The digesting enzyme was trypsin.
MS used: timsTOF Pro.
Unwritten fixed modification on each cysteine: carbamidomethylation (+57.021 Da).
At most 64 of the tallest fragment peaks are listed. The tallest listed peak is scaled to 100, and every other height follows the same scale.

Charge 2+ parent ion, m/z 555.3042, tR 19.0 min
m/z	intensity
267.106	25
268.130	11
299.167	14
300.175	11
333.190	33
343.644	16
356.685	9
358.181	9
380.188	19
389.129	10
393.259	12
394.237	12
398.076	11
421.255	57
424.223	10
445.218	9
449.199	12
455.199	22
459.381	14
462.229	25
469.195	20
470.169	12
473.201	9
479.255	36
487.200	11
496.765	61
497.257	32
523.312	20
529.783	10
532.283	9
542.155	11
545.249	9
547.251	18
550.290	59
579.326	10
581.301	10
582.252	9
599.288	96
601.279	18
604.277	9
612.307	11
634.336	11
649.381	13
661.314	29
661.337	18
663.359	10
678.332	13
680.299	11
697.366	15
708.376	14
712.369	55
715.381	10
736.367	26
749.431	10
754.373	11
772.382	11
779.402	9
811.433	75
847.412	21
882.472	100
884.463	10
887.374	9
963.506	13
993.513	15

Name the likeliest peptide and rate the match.
VQAVIHEWK (99%)

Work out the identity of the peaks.
mz,ion
299.167,b3
333.190,y2
356.685,y5++
380.188,IHE internal
462.229,y3
479.255,VIHE internal
496.765,y8-H2O++
497.257,y8-NH3++
582.252,y4-NH3
599.288,y4
712.369,y5
811.433,y6
882.472,y7
963.506,b8
993.513,y8-NH3

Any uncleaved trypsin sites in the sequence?
Missed sites: 0.

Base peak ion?
The signal at m/z 882.472 is annotated y7: the last 7 residues (AVIHEWK), charge 1+.

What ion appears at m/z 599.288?
m/z 599.288 is identified as y4, representing the last 4 residues (HEWK), charge 1+.